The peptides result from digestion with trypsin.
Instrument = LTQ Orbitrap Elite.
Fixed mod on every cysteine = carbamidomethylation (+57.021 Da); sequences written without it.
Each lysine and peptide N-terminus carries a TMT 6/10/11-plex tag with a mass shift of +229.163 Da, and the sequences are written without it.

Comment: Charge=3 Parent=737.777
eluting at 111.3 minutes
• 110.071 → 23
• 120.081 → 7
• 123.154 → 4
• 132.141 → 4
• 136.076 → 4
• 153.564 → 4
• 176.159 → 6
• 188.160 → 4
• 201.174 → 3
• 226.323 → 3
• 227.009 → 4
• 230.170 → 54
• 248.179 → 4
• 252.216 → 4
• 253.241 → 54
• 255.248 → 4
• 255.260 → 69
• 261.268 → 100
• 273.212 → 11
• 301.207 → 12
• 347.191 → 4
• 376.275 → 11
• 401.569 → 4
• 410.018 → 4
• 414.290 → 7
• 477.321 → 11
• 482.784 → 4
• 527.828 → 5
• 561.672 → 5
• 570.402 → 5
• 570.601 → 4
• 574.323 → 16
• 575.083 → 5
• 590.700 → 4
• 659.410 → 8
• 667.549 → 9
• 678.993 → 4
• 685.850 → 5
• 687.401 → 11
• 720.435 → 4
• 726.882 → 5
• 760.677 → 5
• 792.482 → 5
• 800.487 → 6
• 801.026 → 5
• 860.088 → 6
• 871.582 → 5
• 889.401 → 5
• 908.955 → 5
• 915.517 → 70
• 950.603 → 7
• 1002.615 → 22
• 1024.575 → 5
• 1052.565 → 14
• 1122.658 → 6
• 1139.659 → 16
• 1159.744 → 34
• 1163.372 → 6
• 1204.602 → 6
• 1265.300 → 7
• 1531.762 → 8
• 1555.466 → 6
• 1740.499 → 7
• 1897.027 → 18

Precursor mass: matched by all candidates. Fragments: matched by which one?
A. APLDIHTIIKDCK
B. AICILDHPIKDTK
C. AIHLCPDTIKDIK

Answer: B

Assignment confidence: 99%
Ions assigned: 110.071 -> H immonium; 230.170 -> intact tag; 273.212 -> a1; 301.207 -> b1; 376.275 -> y1; 414.290 -> b2; 477.321 -> y2; 574.323 -> b3; 659.410 -> a4; 687.401 -> b4; 800.487 -> b5; 915.517 -> b6; 1024.575 -> a7; 1052.565 -> b7; 1159.744 -> y6